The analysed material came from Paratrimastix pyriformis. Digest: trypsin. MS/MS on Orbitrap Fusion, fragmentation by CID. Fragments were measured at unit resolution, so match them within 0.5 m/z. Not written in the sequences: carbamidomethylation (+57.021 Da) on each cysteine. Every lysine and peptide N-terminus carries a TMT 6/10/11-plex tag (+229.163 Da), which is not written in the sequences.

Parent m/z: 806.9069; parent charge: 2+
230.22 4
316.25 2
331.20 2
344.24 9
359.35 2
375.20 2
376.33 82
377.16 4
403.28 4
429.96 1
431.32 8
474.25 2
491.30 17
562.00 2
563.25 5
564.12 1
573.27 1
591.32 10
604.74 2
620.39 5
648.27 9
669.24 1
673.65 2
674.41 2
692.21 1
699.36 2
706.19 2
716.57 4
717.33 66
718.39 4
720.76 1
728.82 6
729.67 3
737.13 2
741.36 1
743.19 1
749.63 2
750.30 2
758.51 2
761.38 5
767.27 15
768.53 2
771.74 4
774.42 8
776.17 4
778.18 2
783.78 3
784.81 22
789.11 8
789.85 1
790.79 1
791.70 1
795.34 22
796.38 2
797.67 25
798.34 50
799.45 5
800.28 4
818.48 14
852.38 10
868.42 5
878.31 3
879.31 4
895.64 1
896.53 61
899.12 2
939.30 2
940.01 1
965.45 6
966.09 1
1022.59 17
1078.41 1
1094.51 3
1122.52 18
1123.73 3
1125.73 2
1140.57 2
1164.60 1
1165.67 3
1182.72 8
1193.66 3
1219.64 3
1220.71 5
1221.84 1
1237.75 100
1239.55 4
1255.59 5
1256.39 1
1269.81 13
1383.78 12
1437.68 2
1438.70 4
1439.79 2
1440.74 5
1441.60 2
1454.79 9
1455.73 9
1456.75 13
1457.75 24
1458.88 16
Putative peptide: NSCGFTPEDK
Match confidence: firm, 99%
Molecular formula: C63[13C]8H111N15[15N]2O23S
Calculated monoisotopic mass: 1611.7969 Da
Precursor error: +1.5 ppm
Share of listed intensity explained: 64%
Bond coverage: 8 of 9
From protein: Nucleolar protein 10 (PAPYR_9278, A0ABQ8UDI8)
Position in protein: 1190-1199
Protein's organism: Paratrimastix pyriformis
Fragment ions:
- 316.25: a1
- 344.24: b1
- 376.33: y1
- 377.16: y1 isotope
- 403.28: a2
- 431.32: b2
- 491.30: y2
- 563.25: a3
- 591.32: b3
- 648.27: b4
- 717.33: y4
- 718.39: y4 isotope
- 795.34: b5
- 796.38: b5 isotope
- 798.34: prec-H2O++
- 818.48: y5
- 868.42: a6
- 878.31: b6-H2O
- 879.31: b6-NH3
- 896.53: b6
- 1022.59: y7
- 1094.51: a8
- 1122.52: b8
- 1165.67: y8-NH3
- 1182.72: y8
- 1219.64: b9-H2O
- 1220.71: b9-NH3
- 1221.84: b9-NH3 isotope
- 1237.75: b9
- 1269.81: y9